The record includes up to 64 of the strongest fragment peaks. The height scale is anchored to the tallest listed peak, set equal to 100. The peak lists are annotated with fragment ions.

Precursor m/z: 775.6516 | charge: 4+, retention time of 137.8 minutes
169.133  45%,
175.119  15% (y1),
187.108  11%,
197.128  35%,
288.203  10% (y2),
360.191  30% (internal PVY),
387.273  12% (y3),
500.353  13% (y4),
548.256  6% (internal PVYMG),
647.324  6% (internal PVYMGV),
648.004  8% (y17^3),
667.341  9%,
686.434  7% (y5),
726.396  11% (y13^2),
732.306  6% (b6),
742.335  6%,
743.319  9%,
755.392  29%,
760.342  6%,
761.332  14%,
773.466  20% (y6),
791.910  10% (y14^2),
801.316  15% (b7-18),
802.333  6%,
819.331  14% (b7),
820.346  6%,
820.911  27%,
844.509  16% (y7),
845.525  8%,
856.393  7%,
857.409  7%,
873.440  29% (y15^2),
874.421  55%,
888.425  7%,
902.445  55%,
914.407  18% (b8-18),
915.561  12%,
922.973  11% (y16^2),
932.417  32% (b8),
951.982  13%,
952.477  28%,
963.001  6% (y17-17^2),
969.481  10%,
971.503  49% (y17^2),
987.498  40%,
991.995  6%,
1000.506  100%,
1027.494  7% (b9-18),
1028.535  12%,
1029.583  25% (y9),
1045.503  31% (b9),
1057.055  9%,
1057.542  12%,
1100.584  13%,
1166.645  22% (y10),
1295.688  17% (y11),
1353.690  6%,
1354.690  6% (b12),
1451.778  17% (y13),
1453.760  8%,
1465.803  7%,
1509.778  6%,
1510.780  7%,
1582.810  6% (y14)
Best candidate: VK[+58.0055]DDSESLLLPVYMGVEHNAASWLVLR [30%]

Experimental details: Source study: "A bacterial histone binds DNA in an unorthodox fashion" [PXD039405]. The sample: organism: Bdellovibrio bacteriovorus; material: cells; extract: whole cell extract; method: Q Exactive, HCD, 120 min gradient. Protease used: trypsin. Spectra were acquired by HCD fragmentation.